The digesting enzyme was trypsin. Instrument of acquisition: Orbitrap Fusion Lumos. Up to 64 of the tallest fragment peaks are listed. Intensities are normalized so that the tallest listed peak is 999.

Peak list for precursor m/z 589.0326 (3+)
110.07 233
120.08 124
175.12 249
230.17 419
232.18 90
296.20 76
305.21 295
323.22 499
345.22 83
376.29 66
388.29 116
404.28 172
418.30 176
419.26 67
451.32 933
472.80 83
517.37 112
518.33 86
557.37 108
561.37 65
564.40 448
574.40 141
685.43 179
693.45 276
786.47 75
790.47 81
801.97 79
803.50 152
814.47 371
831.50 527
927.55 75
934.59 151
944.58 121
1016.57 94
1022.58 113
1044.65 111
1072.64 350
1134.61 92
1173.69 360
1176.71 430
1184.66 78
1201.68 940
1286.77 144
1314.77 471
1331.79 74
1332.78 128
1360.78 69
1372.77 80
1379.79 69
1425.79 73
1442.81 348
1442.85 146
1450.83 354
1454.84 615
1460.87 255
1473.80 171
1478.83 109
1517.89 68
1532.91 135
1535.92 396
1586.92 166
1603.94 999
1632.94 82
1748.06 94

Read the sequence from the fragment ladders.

A precursor at m/z 589.0326 with charge 3+ means a neutral mass of 1764.076 Da.

y-ion series, C-terminus onward, starting at 19.018 (water plus a proton):
y1 451.32: +432.30 = K(+304.21)
y2 564.40: +113.08 = L/I
y3 693.45: +129.05 = E
y5 934.59: +241.14 = perhaps L/I + Q (order unknown)
Final y -> MH+: 830.49 = an open gap

Reading the b ions from the N-terminus, with a proton (1.007) as the start:
b1 418.30: +417.29 = L/I with the terminal +304.21
b2 574.40: +156.10 = R
b4 831.50: +257.10 = perhaps A + W, or E + Q (order unknown)
b5 944.58: +113.08 = L/I
b6 1072.64: +128.06 = Q
b7 1201.68: +129.04 = E
b8 1314.77: +113.09 = L/I
Last b ion to whole peptide (MH+, less water): 432.30 = K(+304.21)

Result: [TMTpro]-LR[gap 257.10]LQELK[TMTpro], incomplete where a mass is shown. Leu and Ile weigh the same, so both are written L.

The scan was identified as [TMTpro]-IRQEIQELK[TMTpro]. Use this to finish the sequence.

QE weighs 257.101, for the gap of 257.10.
The whole peptide comes to 1764.075 Da, against 1764.076 measured.

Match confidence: 99%
Assignments: 305.21 is intact tag, 418.30 is b1, 451.32 is y1, 472.80 is b5^2, 557.37 is b2-NH3, 564.40 is y2, 574.40 is b2, 685.43 is b3-NH3, 693.45 is y3, 803.50 is y4-H2O, 814.47 is b4-NH3, 831.50 is b4, 927.55 is b5-NH3, 934.59 is y5, 944.58 is b5, 1044.65 is a6, 1072.64 is b6, 1173.69 is y7-H2O, 1184.66 is b7-NH3, 1201.68 is b7, 1286.77 is a8, 1314.77 is b8